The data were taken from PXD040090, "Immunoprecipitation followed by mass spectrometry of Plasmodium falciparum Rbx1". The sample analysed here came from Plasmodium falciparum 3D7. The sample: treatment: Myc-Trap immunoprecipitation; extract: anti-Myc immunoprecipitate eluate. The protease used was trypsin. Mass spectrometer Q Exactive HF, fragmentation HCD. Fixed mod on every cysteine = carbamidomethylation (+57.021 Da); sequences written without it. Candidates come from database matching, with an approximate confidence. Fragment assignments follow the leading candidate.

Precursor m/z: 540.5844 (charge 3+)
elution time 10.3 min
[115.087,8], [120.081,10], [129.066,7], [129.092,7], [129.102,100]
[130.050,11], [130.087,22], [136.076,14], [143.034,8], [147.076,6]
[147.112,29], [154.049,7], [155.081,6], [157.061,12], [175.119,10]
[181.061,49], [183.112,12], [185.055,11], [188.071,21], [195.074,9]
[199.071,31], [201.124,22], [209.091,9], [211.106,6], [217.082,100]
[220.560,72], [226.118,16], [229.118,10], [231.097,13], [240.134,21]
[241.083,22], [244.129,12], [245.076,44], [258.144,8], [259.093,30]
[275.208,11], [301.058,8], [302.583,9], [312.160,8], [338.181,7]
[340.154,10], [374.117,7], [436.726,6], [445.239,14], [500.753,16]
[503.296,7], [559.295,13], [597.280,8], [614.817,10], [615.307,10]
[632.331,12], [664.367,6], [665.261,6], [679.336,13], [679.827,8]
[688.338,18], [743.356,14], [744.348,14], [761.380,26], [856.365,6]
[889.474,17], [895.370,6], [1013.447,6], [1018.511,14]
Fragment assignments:
129.10,y1-H2O
130.09,y1-NH3
147.11,y1
217.08,a2
245.08,b2
275.21,y2
374.12,b3
436.73,y7-NH3 2+
445.24,y7 2+
500.75,y8-H2O 2+
503.30,y4
559.30,y9 2+
614.82,y10-H2O 2+
615.31,y5-NH3
632.33,y5
679.34,y11-H2O 2+
679.83,y11-NH3 2+
688.34,y11 2+
743.36,y6-H2O
744.35,y6-NH3
761.38,y6
889.47,y7
1018.51,y8
Proposed sequence: DEEEVEKEENNKK
Estimated confidence: high
Elemental formula: C65H106N18O30 | Monoisotopic mass: 1618.7322 Da | Explained intensity: 48% | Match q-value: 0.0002 | Species: Plasmodium falciparum | Residues the ladder does not order: D1-E2